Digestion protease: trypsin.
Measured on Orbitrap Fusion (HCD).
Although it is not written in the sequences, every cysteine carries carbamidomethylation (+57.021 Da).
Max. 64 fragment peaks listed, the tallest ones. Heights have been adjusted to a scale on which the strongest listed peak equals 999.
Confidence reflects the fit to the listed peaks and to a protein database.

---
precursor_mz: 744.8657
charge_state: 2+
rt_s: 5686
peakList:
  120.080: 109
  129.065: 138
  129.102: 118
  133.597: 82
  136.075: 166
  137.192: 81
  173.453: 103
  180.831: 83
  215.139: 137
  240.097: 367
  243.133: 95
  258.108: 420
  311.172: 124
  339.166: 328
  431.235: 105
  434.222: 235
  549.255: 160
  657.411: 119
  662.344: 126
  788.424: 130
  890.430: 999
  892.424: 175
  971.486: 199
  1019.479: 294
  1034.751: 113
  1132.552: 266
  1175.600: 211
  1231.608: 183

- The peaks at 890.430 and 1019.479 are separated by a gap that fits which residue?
  Gap 129.049: glutamate (E), residue mass 129.043.

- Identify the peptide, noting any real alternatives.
  1) EQVLEPMLN[+0.9840]GTEK, 99%

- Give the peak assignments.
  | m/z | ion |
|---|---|
| 434.22 | y4 |
| 549.26 | y5 |
| 662.34 | y6 |
| 890.43 | y8 |
| 1019.48 | y9 |
| 1132.55 | y10 |
| 1231.61 | y11 |
| 258.11 | b2 |
| 129.10 | y1-H2O |
| 240.10 | b2-H2O |
| 339.17 | b3-H2O |
| 215.14 | int. LE-CO |
| 243.13 | int. LE |

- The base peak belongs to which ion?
  Identity of m/z 890.430: y8 - the last 8 residues (PMLNGTEK), charge 1+.